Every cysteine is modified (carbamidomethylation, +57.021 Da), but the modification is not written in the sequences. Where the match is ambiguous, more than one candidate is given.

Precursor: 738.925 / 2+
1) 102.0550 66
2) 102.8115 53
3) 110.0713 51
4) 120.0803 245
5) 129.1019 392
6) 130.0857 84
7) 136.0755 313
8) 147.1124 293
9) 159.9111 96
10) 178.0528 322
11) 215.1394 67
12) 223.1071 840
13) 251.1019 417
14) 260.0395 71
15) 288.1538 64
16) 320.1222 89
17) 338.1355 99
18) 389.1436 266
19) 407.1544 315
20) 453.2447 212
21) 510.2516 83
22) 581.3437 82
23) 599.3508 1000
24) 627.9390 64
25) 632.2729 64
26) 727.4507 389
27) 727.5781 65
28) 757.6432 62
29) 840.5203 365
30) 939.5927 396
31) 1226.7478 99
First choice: SYSSIVLKPQNIK - 99%
Mods: none
Theoretical neutral mass: 1475.8348 Da
Intensity explained: 76%
Cleavages seen: 7 of 12
Protein: Extracellular matrix protein 2 (ECM2, O94769)
Location: 687-699
Species: Homo sapiens
Neutral mass: 1475.835 Da
Fragment annotation: 129.1019 = y1-H2O+, 130.0857 = y1-NH3+, 136.0755 = Y immonium, 147.1124 = y1+, 223.1071 = a2+, 251.1019 = b2+, 288.1538 = SSI internal, 320.1222 = b3-H2O+, 338.1355 = b3+, 407.1544 = b4-H2O+, 453.2447 = PQNI internal, 599.3508 = y5+, 727.4507 = y6+, 840.5203 = y7+, 939.5927 = y8+, 1226.7478 = y11+

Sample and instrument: Species of origin: Homo sapiens. Conditions of this sample: material: cerebrospinal fluid. Digestion enzyme: trypsin. Run on Q Exactive. Charge deconvolution was applied to those fragments whose charge was readable.